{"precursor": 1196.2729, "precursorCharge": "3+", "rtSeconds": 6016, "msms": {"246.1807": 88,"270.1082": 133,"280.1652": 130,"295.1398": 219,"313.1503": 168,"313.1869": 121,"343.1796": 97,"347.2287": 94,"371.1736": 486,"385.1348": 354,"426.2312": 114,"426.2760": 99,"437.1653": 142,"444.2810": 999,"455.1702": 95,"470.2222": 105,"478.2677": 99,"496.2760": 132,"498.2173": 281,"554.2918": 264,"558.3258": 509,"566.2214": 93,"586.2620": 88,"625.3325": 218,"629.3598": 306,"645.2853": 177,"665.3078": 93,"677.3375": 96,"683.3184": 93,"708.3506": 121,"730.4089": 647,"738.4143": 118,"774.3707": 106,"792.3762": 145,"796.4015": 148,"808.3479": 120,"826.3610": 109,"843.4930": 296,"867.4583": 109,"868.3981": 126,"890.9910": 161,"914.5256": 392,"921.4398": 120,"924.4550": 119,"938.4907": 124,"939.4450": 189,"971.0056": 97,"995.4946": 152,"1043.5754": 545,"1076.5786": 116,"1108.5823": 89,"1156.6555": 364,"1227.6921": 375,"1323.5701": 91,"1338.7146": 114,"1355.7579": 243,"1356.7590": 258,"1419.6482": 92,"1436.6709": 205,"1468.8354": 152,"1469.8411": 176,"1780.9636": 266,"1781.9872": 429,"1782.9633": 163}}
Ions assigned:
444.2810 → y4
730.4089 → y7
1043.5754 → y10
558.3258 → y5
371.1736 → internal PIC(cam)
914.5256 → y9
1227.6921 → y12
1156.6555 → y11
385.1348 → internal PGDD
629.3598 → y6
843.4930 → y8
498.2173 → internal PGDDI
1780.9636 → y18
554.2918 → internal PGSALQ
1356.7590 → y13 isotope
1355.7579 → y13
295.1398 → internal NPT-H2O
939.4450 → b8
1469.8411 → y14 isotope
313.1503 → internal NPT
890.9910 → y18++
1468.8354 → y14
792.3762 → b7
437.1653 → internal SAYD
270.1082 → internal PGD
496.2760 → b5-H2O
313.1869 → internal ALQ
921.4398 → b8-H2O
426.2312 → internal PGSAL
1338.7146 → y13-NH3
774.3707 → b7-H2O
971.0056 → y19++
347.2287 → y3
1323.5701 → b12
246.1807 → y2
Putative peptide: ELLSAYDFPGDDIPIC(cam)PGSALQAIEAITANPTVK (almost certain, 99%)
Modifications: carbamidomethylation on C16
Formula: C160H252N38O53S
Bond coverage: 18 of 33
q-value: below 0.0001
From protein: Elongation factor Tu, chloroplastic (tufA, A0T0K6)
Position in protein: 156-189
Organism: Phaeodactylum tricornutum
Observed mass: 3585.797 Da
Order not fixed by the main ion series: E1-D7, P9-D12, I13-I15, P17-A20, V33-K34

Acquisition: Sample: Phaeodactylum tricornutum. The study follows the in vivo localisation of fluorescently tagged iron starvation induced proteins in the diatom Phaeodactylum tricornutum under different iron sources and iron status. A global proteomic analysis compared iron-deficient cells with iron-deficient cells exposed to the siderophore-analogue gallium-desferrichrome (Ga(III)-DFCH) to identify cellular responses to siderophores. Digestion: trypsin. Tandem mass spectra were obtained on Q Exactive Plus.